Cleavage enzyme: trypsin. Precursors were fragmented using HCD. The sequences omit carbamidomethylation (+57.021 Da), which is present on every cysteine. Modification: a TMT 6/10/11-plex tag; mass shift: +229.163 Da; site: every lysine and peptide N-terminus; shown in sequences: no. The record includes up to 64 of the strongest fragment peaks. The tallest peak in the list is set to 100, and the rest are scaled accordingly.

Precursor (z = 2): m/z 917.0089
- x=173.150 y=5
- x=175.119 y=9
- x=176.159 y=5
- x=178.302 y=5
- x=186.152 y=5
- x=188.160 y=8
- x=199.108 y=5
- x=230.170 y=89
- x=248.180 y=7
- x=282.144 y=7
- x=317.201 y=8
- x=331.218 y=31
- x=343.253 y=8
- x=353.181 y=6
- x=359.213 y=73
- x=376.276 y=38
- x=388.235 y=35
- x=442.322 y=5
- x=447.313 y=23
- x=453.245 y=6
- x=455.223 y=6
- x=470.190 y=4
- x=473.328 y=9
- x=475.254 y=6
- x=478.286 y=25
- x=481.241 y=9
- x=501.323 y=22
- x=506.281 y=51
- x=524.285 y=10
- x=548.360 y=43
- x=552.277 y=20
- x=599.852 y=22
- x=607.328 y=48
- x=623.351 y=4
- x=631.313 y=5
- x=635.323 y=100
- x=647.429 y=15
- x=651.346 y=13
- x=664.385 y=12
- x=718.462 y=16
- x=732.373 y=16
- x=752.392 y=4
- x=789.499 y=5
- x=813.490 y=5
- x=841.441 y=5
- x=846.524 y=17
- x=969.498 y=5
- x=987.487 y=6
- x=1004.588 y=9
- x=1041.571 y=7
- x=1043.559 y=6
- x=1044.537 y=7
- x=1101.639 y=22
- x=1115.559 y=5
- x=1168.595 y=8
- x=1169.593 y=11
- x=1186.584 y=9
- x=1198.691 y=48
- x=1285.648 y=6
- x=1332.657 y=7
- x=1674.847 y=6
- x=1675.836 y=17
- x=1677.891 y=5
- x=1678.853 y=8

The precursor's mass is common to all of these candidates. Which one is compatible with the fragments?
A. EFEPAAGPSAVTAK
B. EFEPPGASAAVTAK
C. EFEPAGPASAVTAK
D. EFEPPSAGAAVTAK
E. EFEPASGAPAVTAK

D
Matched b and y ion counts: 16 for A, 19 for B, 16 for C, 21 for D and 16 for E.

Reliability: almost certain, 99%
Ions assigned: 376.28 y1+ +K, 447.31 y2+ +A, 548.36 y3+ +T, 647.43 y4+ +V, 718.46 y5+ +A, 789.50 y6+ +A, 846.52 y7+ +G, 1004.59 y9+ +SA, 1101.64 y10+ +P, 1198.69 y11+ +P, 599.85 y11++, 664.39 y12++ +E, 359.21 b1+ +E, 506.28 b2+ +F, 635.32 b3+ +E, 732.37 b4+ +P, 987.49 b7+ +PSA, 1044.54 b8+ +G, 1115.56 b9+ +A, 1186.58 b10+ +A, 1285.65 b11+ +V, 969.50 b7-H2O+, 1168.60 b10-H2O+, 331.22 a1+, 478.29 a2+, 607.33 a3+, 282.14 int PPS, 353.18 int PPSA, 455.22 int PSAGAA, 481.24 int PPSAGA, 230.17 tag ion, 1169.59 b10-H2O+ iso1